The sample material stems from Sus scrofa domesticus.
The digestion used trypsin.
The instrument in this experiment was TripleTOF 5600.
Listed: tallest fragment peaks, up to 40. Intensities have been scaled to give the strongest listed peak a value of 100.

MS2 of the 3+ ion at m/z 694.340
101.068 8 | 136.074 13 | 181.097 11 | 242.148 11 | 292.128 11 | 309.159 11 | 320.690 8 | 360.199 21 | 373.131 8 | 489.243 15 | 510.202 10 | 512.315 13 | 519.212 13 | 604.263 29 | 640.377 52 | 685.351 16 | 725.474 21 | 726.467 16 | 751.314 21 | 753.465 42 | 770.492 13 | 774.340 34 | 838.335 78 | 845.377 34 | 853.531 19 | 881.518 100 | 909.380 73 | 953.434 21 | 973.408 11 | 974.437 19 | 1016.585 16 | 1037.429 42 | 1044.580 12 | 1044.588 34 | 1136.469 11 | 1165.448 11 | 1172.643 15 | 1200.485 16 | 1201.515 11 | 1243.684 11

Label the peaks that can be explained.
360.199: y3 +QGR, 489.243: y4 +E, 604.263: y5 +D, 751.314: y6 +M(+15.99), 838.335: y7 +S, 909.380: y8 +A, 1037.429: y9 +Q, 519.212: y9^2, 1200.485: y10 +Y, 512.315: b4, 640.377: b5 +Q, 320.690: b5^2, 753.465: b6 +L, 881.518: b7 +Q, 1044.580: b8 +Y, 1172.643: b9 +Q, 1243.684: b10 +A, 774.340: y7-CH4SO, 845.377: y8-CH4SO, 1016.585: a8, 242.148: LQ internal, 292.128: QY internal, 136.074: imm. Y

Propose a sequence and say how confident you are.
LRELQLQYQASM(+15.99)DEQGR
Estimated probability: 99%